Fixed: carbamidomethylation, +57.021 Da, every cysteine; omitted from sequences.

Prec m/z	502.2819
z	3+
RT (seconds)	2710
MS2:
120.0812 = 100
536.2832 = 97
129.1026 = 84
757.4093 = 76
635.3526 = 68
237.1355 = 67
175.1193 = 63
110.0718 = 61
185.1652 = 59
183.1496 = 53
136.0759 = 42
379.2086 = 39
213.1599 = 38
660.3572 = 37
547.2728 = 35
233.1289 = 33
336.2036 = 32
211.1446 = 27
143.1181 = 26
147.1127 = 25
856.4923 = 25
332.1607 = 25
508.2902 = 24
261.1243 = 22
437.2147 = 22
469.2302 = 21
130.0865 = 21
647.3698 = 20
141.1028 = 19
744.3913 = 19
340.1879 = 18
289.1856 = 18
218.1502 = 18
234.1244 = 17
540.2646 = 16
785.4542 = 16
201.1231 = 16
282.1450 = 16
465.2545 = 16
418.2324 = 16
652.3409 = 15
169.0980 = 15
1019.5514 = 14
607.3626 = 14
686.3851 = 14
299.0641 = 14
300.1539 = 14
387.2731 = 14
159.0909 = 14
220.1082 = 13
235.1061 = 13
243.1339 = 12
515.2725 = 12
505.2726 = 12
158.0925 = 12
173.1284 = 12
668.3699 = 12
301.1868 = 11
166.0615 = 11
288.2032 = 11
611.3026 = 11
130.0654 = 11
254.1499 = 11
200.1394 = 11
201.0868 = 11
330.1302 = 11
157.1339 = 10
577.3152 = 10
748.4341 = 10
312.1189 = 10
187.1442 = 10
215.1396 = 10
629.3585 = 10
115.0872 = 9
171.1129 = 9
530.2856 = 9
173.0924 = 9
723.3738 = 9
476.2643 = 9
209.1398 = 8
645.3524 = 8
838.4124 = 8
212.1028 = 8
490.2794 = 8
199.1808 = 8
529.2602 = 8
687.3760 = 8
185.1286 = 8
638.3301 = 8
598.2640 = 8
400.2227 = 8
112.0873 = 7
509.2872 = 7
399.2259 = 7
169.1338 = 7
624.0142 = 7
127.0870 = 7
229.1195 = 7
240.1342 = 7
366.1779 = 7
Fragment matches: 147.1127 y1+ +K, 218.1502 y2+ +A, 289.1856 y3+ +A, 418.2324 y4+ +E, 547.2728 y5+ +E, 660.3572 y6+ +L, 757.4093 y7+ +P, 379.2086 y7++, 237.1355 b2+ +VH, 336.2036 b3+ +V, 233.1289 b4++ +E, 536.2832 b5+ +A, 635.3526 b6+ +V, 748.4341 b7+ +L, 129.1026 y1-H2O+, 130.0865 y1-NH3+, 200.1394 y2-H2O+, 201.1231 y2-NH3+, 400.2227 y4-H2O+, 529.2602 y5-H2O+, 209.1398 a2+, 508.2902 a5+, 282.1450 internal VEA-H2O, 300.1539 internal VEA, 312.1189 internal EEA-H2O, 330.1302 internal EEA, 340.1879 internal PLE, 366.1779 internal HVE, 399.2259 internal VEAV, 437.2147 internal HVEA, 469.2302 internal PLEE, 540.2646 internal PLEEA, 611.3026 internal PLEEAA, 110.0718 imm H
Candidate: VHVEAVLPLEEAAK
Chance of being right: 90%
Theoretical neutral mass: 1503.8297 Da; Matched intensity: 47%; Bonds covered: 12 of 13; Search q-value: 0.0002; Measured neutral mass: 1503.824 Da

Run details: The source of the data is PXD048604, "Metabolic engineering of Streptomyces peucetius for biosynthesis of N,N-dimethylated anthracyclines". This one is from Streptomyces peucetius subsp. caesius. The digest was prepared with trypsin. Peptides were fragmented with HCD and the spectra were recorded on Q Exactive HF.